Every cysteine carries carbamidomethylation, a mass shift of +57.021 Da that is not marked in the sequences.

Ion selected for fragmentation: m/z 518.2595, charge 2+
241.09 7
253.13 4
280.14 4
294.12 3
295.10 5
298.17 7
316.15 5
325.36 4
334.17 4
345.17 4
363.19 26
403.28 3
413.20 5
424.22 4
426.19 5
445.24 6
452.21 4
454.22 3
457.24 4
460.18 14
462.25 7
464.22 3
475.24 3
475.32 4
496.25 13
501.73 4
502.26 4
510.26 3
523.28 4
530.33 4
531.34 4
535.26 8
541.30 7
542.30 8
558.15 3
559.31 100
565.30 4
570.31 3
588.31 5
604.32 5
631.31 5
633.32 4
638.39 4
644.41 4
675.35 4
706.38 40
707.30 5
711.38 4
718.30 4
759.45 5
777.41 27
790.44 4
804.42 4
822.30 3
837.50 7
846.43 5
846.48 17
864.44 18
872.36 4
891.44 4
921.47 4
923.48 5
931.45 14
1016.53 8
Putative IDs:
- NGSAFPVTDK	99%
PTMs: none | Precursor mass error: +1.1 ppm | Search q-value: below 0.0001 | Organism: Schizosaccharomyces pombe | Observed mass: 1034.504 Da | Stretches of unproven order: T8-K10
Identified fragments:
363.19 → y3
462.25 → y4
559.31 → y5
706.38 → y6
777.41 → y7
864.44 → y8
921.47 → y9
541.30 → y5-H2O
846.43 → y8-H2O
241.09 → b3-H2O
460.18 → b5-NH3
298.17 → int(PVT)
413.20 → int(PVTD)

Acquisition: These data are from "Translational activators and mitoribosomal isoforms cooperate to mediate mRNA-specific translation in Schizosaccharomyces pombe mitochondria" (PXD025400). Source species: Schizosaccharomyces pombe 927. Sample details: material: mitochondria; extract: anti-cMyc immunoprecipitate. The peptides come from proteins digested with trypsin. Note that the instrument was timsTOF Pro.